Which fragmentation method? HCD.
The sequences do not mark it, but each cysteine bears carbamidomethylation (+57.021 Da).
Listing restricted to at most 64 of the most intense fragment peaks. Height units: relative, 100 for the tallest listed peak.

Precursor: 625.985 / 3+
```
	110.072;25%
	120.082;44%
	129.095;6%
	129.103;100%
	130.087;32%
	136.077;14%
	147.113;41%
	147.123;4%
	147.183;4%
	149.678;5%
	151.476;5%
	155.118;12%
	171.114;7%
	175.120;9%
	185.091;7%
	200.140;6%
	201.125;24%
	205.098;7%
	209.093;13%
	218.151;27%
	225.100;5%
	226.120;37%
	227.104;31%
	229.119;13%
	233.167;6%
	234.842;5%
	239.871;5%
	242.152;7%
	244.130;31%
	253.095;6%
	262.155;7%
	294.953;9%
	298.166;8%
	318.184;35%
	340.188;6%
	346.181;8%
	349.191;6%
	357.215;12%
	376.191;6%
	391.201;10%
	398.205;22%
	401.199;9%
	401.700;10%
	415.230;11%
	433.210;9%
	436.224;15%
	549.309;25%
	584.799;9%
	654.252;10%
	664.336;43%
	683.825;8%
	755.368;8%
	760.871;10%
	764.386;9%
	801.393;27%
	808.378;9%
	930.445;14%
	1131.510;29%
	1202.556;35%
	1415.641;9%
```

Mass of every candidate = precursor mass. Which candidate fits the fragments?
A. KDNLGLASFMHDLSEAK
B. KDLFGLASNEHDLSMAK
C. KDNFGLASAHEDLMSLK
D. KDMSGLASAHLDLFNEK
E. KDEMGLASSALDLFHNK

B, namely KDLFGLASNEHDLSMAK.

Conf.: 0.99
Marked peaks: 147.113 (y1 +K), 218.151 (y2 +A), 349.191 (y3 +M), 436.224 (y4 +S), 549.309 (y5 +L), 664.336 (y6 +D), 801.393 (y7 +H), 401.199 (y7++), 930.445 (y8 +E), 1131.510 (y10 +SN), 1202.556 (y11 +A), 244.130 (b2 +KD), 357.215 (b3 +L), 764.386 (b14++), 129.103 (y1-H2O), 130.087 (y1-NH3), 200.140 (y2-H2O), 201.125 (y2-NH3), 226.120 (b2-H2O), 227.104 (b2-NH3), 340.188 (b3-NH3), 755.368 (b14-H2O++), 171.114 (internal-GL), 205.098 (internal-FG), 225.100 (internal-HD-CO), 229.119 (internal-DL), 242.152 (internal-GLA), 253.095 (internal-HD), 318.184 (internal-LFG), 376.191 (internal-DLF), 433.210 (internal-DLFG), 110.072 (immonium H), 120.082 (immonium F)